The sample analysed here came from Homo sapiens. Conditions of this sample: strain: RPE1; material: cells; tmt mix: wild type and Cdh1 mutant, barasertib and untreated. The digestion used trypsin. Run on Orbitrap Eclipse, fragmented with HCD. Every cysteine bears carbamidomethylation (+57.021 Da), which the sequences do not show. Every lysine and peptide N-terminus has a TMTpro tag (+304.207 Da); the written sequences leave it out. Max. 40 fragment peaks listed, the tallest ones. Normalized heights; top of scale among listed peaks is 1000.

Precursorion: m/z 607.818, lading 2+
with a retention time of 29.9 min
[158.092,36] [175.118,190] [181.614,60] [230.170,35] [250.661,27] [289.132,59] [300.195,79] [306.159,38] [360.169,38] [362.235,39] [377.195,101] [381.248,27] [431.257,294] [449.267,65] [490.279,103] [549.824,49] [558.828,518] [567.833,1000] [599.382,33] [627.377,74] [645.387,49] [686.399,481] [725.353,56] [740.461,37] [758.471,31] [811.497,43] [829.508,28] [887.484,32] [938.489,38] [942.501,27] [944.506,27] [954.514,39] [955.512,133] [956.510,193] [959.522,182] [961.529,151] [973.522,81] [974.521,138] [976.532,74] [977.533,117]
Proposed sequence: GS(+79.97)PVLAMR 99%
Modifications: phosphorylation on S2
Formula: C43[13C]7H89N12[15N]2O16PS
Bonds covered: 6 of 7
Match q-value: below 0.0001
Protein match: Striated muscle preferentially expressed protein kinase (SPEG, Q15772)
Location: 2447-2454
Species: Homo sapiens
Precursor neutral mass: 1213.621 Da
Order taken from the database: P3-V4
Assignments: 558.828 parent-H3PO4(2+), 686.399 y(6), 431.257 b(2)-H3PO4, 175.118 y(1), 490.279 y(4), 377.195 y(3), 627.377 b(4)-H3PO4, 289.132 y(2)-NH3, 725.353 b(4), 811.497 b(6)-H3PO4, 362.235 b(1), 360.169 y(3)-NH3, 306.159 y(2), 740.461 b(5)-H3PO4, 158.092 y(1)-NH3, 381.248 int(PVLA)